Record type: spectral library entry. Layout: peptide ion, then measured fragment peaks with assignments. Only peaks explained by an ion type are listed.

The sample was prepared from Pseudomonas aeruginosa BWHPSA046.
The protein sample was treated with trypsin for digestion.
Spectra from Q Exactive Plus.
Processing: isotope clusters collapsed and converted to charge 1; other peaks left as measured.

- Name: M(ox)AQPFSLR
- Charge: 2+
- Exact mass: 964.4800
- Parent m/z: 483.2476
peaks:
70.066   17.80 imm P, 84.045   11.56 imm Q-NH3, 86.097   100.00 imm L/I, 101.071   19.60 imm Q, 112.088   1.57 imm R-NH3, 120.081   12.21 imm F,
155.082   3.53 b2-CH4SO, 175.119   14.20 y1, 191.084   10.05 a2, 201.123   2.29 internal-SL, 219.080   4.32 b2, 283.140   8.56 b3-CH4SO,
288.204   3.53 y2, 330.112   2.40 b3-NH3, 347.138   8.49 b3, 375.232   2.33 y3, 619.355   52.49 y5, 729.399   5.94 y6-H2O,
730.383   2.69 y6-NH3, 747.413   7.63 y6, 818.448   5.55 y7
Posterior probability: 99%

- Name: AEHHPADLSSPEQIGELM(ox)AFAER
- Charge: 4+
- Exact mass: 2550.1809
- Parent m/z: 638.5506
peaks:
201.088   22.96 b2, 272.125   18.19 internal-SSP, 355.161   63.00 internal-PEQ, 375.200   19.41 y3, 379.668   15.07 b7++, 436.202   20.80 b8++,
470.716   19.94 b9-H2O++, 471.218   22.80 b9-H2O++ isotope, 475.205   38.31 b4, 511.242   17.56 y9-H2O++, 522.268   33.99 y4, 593.306   92.34 y5,
676.343   18.42 y6-CH4SO, 700.319   45.20 b13++, 740.341   72.35 y6, 853.419   27.80 y7, 1027.462   100.00 b10-H2O, 1039.490   80.68 y9,
1045.468   59.76 b10, 1271.564   46.07 b12
Posterior probability: 99%

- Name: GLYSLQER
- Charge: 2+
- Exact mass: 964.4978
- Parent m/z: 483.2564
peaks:
101.071   14.68 imm Q, 136.076   100.00 imm Y, 143.117   56.12 a2, 158.093   12.56 y1-NH3, 171.112   16.89 b2, 175.119   54.22 y1,
432.219   16.75 y3, 545.302   37.28 y4, 632.339   85.03 y5, 795.396   61.33 y6
Posterior probability: 99%

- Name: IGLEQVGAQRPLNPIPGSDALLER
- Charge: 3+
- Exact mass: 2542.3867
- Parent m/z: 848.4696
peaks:
175.120   2.42 y1, 183.149   3.42 internal-PL-CO, 211.143   1.15 internal-PL, 228.135   1.32 internal-QV, 243.134   1.43 internal-LE, 258.108   2.31 internal-EQ,
284.197   3.09 b3, 300.156   1.79 internal-GLE, 325.186   2.31 internal-PLN, 371.194   1.67 internal-LEQ, 385.246   1.62 a4, 413.240   3.68 b4,
428.214   1.86 internal-GLEQ, 527.283   2.80 y10-NH3++, 541.299   3.23 b5, 601.368   7.88 y5, 623.346   2.08 b6-NH3, 640.363   3.25 b6,
803.431   1.23 y7, 824.458   2.39 y15++, 860.446   3.00 y8, 940.483   1.74 y9-NH3, 957.500   100.00 y9, 1052.586   2.92 b10,
1167.641   6.89 y11, 1359.743   4.61 b13-NH3, 1376.763   23.49 b13, 1473.814   11.17 b14, 1558.898   2.04 a15, 1586.909   1.16 b15,
1775.965   3.19 y16, 1847.009   7.99 y17, 1887.007   1.46 y18-NH3, 1904.033   78.47 y18, 2003.103   29.44 y19, 2114.140   6.30 y20-NH3,
2131.161   23.17 y20, 2260.194   11.95 y21, 2430.311   8.31 y23
Posterior probability: 99%